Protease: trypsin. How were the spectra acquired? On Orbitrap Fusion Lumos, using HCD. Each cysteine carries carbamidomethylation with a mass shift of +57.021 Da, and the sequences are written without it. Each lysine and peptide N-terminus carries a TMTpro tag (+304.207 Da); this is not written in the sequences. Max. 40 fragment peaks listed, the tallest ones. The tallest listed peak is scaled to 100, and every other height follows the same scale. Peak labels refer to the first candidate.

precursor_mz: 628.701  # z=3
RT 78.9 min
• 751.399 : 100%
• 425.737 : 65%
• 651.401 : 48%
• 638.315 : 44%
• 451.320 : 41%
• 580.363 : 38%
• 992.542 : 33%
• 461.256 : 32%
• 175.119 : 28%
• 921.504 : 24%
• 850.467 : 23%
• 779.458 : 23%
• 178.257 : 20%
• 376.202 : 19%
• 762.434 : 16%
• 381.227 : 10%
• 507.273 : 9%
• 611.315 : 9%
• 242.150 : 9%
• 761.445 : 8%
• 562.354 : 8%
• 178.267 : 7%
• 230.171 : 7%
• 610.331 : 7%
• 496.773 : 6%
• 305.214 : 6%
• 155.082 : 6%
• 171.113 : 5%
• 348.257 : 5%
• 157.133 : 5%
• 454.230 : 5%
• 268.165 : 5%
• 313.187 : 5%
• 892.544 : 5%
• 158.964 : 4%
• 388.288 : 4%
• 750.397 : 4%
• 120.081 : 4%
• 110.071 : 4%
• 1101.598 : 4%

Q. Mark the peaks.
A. y1 451.32; y2 580.36; y3 651.40; y4 779.46; y5 892.54; b2 507.27; b3 638.32; b4 751.40; b5 850.47; b6 921.50; b7 992.54; y2-H2O 562.35; y4-H2O 761.45; y4-NH3 762.43; y4-H2O^2+ 381.23; VA internal 171.11; IQ internal 242.15; AIQ internal 313.19; intact tag 305.21

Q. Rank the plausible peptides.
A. SDMIVAAIQAEK (almost certain)

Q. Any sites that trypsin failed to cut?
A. There are none.

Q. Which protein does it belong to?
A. Histone H1.0 (H1-0, P10922), residues 29 to 40; the same sequence is also encoded elsewhere (other genes: 1).

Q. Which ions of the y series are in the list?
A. y1, y2, y3, y4 and y5.

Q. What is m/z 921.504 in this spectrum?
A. That's b6 at m/z 921.504, in other words the first 6 residues (SDMIVA), charge 1+.